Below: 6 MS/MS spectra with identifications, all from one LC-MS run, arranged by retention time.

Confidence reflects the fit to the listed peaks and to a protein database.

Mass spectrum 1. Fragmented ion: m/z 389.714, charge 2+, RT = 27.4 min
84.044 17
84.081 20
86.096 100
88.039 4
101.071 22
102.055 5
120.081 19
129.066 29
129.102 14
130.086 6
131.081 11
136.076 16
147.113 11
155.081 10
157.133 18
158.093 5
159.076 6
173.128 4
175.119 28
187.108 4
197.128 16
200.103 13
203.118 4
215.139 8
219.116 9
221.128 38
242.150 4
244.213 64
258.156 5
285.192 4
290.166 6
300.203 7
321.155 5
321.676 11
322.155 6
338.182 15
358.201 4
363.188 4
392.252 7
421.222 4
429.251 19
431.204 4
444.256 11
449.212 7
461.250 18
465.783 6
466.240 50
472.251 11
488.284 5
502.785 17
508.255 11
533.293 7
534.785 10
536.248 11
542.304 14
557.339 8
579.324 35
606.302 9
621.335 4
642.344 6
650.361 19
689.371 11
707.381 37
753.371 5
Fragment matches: 175.119: y1 +R, 338.182: y2 +Y, 466.240: y3 +Q, 579.324: y4 +I, 290.166: y4^2, 650.361: y5 +A, 707.381: y6 +G, 129.066: b2 +AG, 200.103: b3 +A, 158.093: y1-NH3, 321.155: y2-NH3, 449.212: y3-NH3, 101.071: a2, 242.150: internal-IQ, 84.044: imm. Q-NH3, 86.096: imm. L/I, 136.076: imm. Y
First choice: AGAIQYR, probability 99%
Precursor neutral mass: 777.413 Da

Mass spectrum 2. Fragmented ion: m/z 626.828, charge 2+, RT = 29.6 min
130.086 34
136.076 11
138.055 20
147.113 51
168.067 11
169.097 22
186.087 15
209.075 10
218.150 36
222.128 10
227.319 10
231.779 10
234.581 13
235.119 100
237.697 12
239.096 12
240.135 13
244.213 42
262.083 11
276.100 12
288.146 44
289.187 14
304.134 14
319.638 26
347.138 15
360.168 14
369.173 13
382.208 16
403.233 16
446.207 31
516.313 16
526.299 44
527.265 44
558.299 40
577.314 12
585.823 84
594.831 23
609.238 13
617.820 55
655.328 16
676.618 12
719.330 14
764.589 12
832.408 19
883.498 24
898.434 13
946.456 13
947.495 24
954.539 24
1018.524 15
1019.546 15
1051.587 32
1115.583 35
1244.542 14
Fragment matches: 147.113: y1 +K, 218.150: y2 +A, 289.187: y3 +A, 403.233: y4 +N, 516.313: y5 +I, 947.495: y9, 1018.524: y10 +A, 1115.583: y11 +P, 558.299: y11^2, 235.119: b2 +HP, 319.638: b6^2, 369.173: b7^2 +V, 130.086: y1-NH3, 883.498: y9-CH4SO, 954.539: y10-CH4SO, 1051.587: y11-CH4SO, 526.299: y11-CH4SO^2, 288.146: b3-H2O, 719.330: b7-H2O, 360.168: b7-H2O^2, 832.408: b8-H2O, 946.456: b9-H2O, 594.831: precursor-CH4SO^2, 617.820: precursor-H2O^2, 169.097: internal-PA, 186.087: internal-AN, 240.135: internal-PAA
First choice: HPAANM[+15.9949]VINAAK, probability 99%
Precursor neutral mass: 1251.641 Da

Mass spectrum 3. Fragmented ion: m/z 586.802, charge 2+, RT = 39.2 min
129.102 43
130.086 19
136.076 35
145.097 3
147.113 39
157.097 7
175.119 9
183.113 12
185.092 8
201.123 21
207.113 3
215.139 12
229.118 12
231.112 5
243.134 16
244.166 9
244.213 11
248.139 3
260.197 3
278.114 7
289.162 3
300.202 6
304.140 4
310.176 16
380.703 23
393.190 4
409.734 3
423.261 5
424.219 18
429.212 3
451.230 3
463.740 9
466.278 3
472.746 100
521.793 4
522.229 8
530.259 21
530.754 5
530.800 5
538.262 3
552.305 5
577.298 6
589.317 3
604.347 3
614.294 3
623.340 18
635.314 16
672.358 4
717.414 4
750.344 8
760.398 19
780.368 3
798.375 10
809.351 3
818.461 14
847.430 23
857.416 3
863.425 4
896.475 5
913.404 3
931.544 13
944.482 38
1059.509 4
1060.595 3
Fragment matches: 147.113: y1 +K, 310.176: y2 +Y, 423.261: y3 +L, 552.305: y4 +E, 623.340: y5 +A, 760.398: y6 +H, 380.703: y6^2, 847.430: y7 +S, 424.219: y7^2, 944.482: y8 +P, 472.746: y8^2, 1059.509: y9 +D, 530.259: y9^2, 229.118: b2 +LD, 750.344: b7, 863.425: b8 +L, 129.102: y1-H2O, 130.086: y1-NH3, 463.740: y8-H2O^2, 201.123: a2, 157.097: internal-PS-CO, 185.092: internal-PS, 215.139: internal-EL-CO, 243.134: internal-EL, 393.190: internal-PSHA, 451.230: internal-HAEL, 522.229: internal-PSHAE, 635.314: internal-PSHAEL, 136.076: imm. Y
First choice: LDPSHAELYK, probability 99%
Precursor neutral mass: 1171.589 Da

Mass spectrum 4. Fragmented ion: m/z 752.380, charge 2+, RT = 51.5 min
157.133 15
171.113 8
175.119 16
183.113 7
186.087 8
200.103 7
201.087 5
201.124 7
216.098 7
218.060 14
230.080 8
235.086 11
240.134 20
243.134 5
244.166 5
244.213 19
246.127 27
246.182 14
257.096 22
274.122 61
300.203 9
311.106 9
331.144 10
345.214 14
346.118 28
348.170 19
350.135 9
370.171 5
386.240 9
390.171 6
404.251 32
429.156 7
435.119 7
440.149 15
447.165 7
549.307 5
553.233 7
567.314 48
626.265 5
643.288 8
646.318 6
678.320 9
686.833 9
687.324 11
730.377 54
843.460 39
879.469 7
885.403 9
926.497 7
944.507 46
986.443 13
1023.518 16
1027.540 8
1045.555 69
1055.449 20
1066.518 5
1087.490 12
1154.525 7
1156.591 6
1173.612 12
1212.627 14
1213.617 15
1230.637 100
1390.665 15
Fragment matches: 246.182: y2 +VK, 404.251: y4 +GT, 567.314: y5 +Y, 730.377: y6 +Y, 843.460: y7 +L, 944.507: y8 +T, 1045.555: y9 +T, 1173.612: y10 +Q, 1230.637: y11 +G, 1390.665: y12 +C[+57.0215], 274.122: b2 +IC[+57.0215], 331.144: b3 +G, 386.240: y4-H2O, 549.307: y5-H2O, 926.497: y8-H2O, 1027.540: y9-H2O, 1156.591: y10-NH3, 1212.627: y11-H2O, 1213.617: y11-NH3, 686.833: y12-H2O^2, 687.324: y12-NH3^2, 643.288: b6-H2O, 246.127: a2, 183.113: internal-TV-H2O, 186.087: internal-GQ, 201.124: internal-TV, 218.060: internal-C[+57.0215]G, 346.118: internal-C[+57.0215]GQ, 447.165: internal-C[+57.0215]GQT
First choice: IC[+57.0215]GQTTLYYGTVK, probability 99%
Precursor neutral mass: 1502.745 Da

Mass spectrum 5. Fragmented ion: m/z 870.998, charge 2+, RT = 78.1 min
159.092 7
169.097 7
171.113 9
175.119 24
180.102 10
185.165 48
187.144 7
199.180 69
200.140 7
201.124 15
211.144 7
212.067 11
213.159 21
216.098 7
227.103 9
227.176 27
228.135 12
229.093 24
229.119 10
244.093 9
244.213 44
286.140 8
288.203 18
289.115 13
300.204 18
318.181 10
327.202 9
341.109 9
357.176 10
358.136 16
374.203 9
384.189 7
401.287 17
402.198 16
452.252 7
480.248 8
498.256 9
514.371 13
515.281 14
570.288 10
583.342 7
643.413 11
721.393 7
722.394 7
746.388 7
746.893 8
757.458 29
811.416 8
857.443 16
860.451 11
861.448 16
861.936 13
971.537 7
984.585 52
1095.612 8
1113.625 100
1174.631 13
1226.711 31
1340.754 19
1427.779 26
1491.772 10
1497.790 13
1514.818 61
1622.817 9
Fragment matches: 175.119: y1 +R, 288.203: y2 +L, 401.287: y3 +I, 514.371: y4 +I, 643.413: y5 +E, 757.458: y6 +N, 984.585: y8 +NL, 1113.625: y9 +E, 1226.711: y10 +I, 1340.754: y11 +N, 1427.779: y12 +S, 1514.818: y13 +S, 227.176: b2 +LI, 515.281: b5 +SSN, 1095.612: y9-H2O, 1497.790: y13-NH3, 498.256: b5-NH3, 199.180: a2, 200.140: internal-NI-CO, 201.124: internal-IS, 216.098: internal-EN-CO, 228.135: internal-NI, 244.093: internal-EN, 289.115: internal-SSN, 357.176: internal-NIE, 402.198: internal-ISSN
First choice: LISSNIENLNEIILR, probability 99%
Precursor neutral mass: 1739.981 Da

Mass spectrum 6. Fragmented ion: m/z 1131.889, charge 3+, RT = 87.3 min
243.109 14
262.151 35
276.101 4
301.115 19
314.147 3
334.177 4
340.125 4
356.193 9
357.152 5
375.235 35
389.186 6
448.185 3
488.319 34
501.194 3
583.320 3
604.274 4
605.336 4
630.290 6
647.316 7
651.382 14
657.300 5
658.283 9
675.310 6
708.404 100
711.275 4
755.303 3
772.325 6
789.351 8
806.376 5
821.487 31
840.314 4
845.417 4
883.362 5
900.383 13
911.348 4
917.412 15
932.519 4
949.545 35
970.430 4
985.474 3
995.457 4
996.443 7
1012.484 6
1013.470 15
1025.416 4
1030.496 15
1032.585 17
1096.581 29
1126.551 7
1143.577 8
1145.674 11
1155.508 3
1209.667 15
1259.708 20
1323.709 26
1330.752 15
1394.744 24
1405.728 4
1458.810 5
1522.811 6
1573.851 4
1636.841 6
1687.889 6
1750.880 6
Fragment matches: 262.151: y2 +SR, 375.235: y3 +L, 488.319: y4 +L, 651.382: y5 +Y, 708.404: y6 +G, 821.487: y7 +I, 949.545: y8 +Q, 1096.581: y9 +M[+15.9949], 1209.667: y10 +L, 605.336: y10^2, 1323.709: y11 +N, 1394.744: y12 +A, 1522.811: y13 +Q, 1636.841: y14 +N, 1750.880: y15 +N, 301.115: b3 +AND, 448.185: b4 +F, 675.310: b7 +GGL, 789.351: b8 +N, 917.412: b9 +Q, 1030.496: b10 +I, 1143.577: b11 +I, 932.519: y8-NH3, 1032.585: y9-CH4SO, 1145.674: y10-CH4SO, 1259.708: y11-CH4SO, 1330.752: y12-CH4SO, 1458.810: y13-CH4SO, 657.300: b7-H2O, 658.283: b7-NH3, 772.325: b8-NH3, 900.383: b9-NH3, 1012.484: b10-H2O, 1013.470: b10-NH3, 1126.551: b11-NH3, 647.316: a7, 243.109: internal-NQ, 276.101: internal-M[+15.9949]Q, 314.147: internal-NQA, 334.177: internal-IGY, 356.193: internal-LNQ, 357.152: internal-NQN, 389.186: internal-LM[+15.9949]Q, 501.194: internal-EENQ
First choice: ANDFGGLNQIIEENQNNQANLM[+15.9949]QIGYLLSR, probability 99%
Precursor neutral mass: 3392.645 Da

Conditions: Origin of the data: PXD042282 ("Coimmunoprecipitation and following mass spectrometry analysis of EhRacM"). The material is from Entamoeba histolytica HM-1:IMSS. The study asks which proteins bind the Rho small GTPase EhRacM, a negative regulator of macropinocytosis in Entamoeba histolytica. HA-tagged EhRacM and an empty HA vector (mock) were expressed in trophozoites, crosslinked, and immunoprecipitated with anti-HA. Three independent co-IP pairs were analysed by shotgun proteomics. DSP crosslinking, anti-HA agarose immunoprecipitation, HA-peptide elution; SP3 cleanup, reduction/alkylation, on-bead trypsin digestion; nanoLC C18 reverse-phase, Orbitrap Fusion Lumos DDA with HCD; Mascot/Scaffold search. Sample details: strain: HM-1:IMSS; material: trophozoites; genotype: HA-EhRacM overexpression; treatment: DSP crosslinking; medium: BIS medium; extract: anti-HA co-immunoprecipitation eluate. The sample was digested using trypsin. The instrument in this experiment was Orbitrap Fusion Lumos.